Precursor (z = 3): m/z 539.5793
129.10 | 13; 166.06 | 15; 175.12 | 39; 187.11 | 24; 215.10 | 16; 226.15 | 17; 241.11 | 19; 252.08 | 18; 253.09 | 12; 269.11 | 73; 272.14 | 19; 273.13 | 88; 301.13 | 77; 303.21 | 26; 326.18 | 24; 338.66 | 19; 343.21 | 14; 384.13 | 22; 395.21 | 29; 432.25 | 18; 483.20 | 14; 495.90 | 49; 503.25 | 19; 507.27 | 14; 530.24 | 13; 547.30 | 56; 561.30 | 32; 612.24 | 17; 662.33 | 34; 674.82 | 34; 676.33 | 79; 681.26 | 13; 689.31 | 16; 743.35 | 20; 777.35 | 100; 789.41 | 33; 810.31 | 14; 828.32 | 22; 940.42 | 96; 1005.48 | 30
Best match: MHDVESELDEEKR
Confidence in the match: very strong, 99%
PTMs: none | Molecular formula: C65H105N19O27S | Calculated mass: 1615.7148 Da | Precursor mass error: +0.8 ppm | Intensity explained: 54% | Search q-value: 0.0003 | Source protein: Paramyosin (PSYICH_LOCUS13448, A0A9P0GES1) | Position in protein: 748-760 | Neutral mass: 1615.716 Da
Annotation:
129.10 | 13 (?); 166.06 | 15 (?); 175.12 | 39 (y1); 187.11 | 24 (DV-CO internal); 215.10 | 16 (DV internal); 226.15 | 17 (?); 241.11 | 19 (a2); 252.08 | 18 (?); 253.09 | 12 (HD internal); 269.11 | 73 (b2); 272.14 | 19 (y4-H2O++); 273.13 | 88 (?); 301.13 | 77 (?); 303.21 | 26 (y2); 326.18 | 24 (?); 338.66 | 19 (y5++); 343.21 | 14 (?); 384.13 | 22 (b3); 395.21 | 29 (y6++); 432.25 | 18 (y3); 483.20 | 14 (b4); 495.90 | 49 (y12+++); 503.25 | 19 (y8++); 507.27 | 14 (?); 530.24 | 13 (?); 547.30 | 56 (?); 561.30 | 32 (y4); 612.24 | 17 (b5); 662.33 | 34 (?); 674.82 | 34 (y11++); 676.33 | 79 (y5); 681.26 | 13 (b6-H2O); 689.31 | 16 (?); 743.35 | 20 (y12++); 777.35 | 100 (?); 789.41 | 33 (y6); 810.31 | 14 (b7-H2O); 828.32 | 22 (b7); 940.42 | 96 (?); 1005.48 | 30 (y8)
Likely co-fragmented peptide: HYDDGFPAR (2+, m/z 539.24): 301.13 b2, 343.21 y3, 547.30 y5, 662.33 y6, 777.35 y7, 940.42 y8

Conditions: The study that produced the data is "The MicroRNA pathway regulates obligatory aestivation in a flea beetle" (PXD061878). Organism of origin: Psylliodes chrysocephalus. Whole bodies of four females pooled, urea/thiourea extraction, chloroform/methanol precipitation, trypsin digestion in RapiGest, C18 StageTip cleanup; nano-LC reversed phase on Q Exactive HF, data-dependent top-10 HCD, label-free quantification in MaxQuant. Sample details: material: whole body, adult females (pool of 4). Proteolysis was carried out with trypsin. Peptides were fragmented with HCD.